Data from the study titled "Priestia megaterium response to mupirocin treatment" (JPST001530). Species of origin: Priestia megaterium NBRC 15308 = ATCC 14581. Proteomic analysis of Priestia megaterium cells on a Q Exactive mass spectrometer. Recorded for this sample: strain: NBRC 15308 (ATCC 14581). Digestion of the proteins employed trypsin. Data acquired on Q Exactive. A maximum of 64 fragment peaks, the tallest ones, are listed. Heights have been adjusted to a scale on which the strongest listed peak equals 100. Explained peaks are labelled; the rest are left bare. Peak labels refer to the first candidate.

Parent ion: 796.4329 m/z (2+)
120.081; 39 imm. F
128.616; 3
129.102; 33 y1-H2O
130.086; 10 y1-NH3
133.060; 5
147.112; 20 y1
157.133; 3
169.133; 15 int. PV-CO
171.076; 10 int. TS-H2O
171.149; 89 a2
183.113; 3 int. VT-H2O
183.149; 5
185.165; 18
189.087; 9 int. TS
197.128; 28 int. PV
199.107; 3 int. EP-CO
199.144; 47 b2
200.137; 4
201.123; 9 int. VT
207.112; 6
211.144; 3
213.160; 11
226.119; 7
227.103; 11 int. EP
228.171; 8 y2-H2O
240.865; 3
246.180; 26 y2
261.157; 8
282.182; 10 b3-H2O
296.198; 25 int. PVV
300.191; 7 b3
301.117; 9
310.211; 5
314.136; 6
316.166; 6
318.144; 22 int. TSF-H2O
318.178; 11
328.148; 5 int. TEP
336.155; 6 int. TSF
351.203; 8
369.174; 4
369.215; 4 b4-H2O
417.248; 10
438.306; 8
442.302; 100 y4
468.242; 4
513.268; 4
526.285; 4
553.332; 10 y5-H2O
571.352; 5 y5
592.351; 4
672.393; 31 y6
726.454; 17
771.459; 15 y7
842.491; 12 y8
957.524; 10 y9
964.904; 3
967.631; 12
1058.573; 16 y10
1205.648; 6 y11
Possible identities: {"VVTSFTDAVTEPVVK": "99%"}
Elemental formula: C72H118N16O24
Precursor error: +0.5 ppm
Explained intensity: 77%
Species: Priestia megaterium
Order not shown by the fragments: P12-V13
Likely co-fragmented peptide: LVADNILKPIVVGNK/2 at m/z 796.99, with b2 213.16, y2 261.16, y3 318.18, y4 417.25, b5 513.27, y7 726.45, y9 967.63